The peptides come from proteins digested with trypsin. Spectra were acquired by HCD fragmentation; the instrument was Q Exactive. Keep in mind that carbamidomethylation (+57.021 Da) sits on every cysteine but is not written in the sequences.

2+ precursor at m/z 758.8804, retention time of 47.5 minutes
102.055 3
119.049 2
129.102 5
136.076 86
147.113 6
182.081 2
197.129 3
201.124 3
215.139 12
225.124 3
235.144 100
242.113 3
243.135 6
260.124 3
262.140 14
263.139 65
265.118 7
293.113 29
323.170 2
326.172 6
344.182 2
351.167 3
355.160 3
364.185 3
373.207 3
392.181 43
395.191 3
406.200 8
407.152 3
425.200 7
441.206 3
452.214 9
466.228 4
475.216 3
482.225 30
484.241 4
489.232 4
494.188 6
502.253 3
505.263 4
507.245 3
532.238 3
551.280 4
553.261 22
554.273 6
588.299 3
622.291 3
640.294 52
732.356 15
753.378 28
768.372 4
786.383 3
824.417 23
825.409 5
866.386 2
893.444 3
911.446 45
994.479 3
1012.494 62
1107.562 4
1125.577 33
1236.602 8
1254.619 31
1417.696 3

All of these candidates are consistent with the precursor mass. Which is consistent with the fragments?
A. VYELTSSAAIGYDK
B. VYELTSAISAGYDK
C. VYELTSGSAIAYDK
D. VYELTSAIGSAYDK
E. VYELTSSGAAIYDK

VYELTSAISAGYDK, candidate B.

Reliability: 0.99
Peaks accounted for: imm E at 102.06, y1-H2O at 129.10, imm Y at 136.08, y1 at 147.11, internal-LT-H2O at 197.13, internal-IS at 201.12, internal-LT at 215.14, internal-EL-H2O at 225.12, a2 at 235.14, internal-TSA-H2O at 242.11, internal-EL at 243.14, internal-TSA at 260.12, y2 at 262.14, b2 at 263.14, internal-YE-CO at 265.12, internal-YE at 293.11, internal-ELT-H2O at 326.17, internal-ELT at 344.18, a3 at 364.19, internal-LTSA at 373.21, b3 at 392.18, internal-YEL at 406.20, y3 at 425.20, y4 at 482.23, b4 at 505.26, internal-YELT at 507.25, y5 at 553.26, b5-H2O at 588.30, y6 at 640.29, y7 at 753.38, y8 at 824.42, y9-H2O at 893.44, y9 at 911.45, y10-H2O at 994.48, y10 at 1012.49, y11-H2O at 1107.56, y11 at 1125.58, y12-H2O at 1236.60, y12 at 1254.62, y13 at 1417.70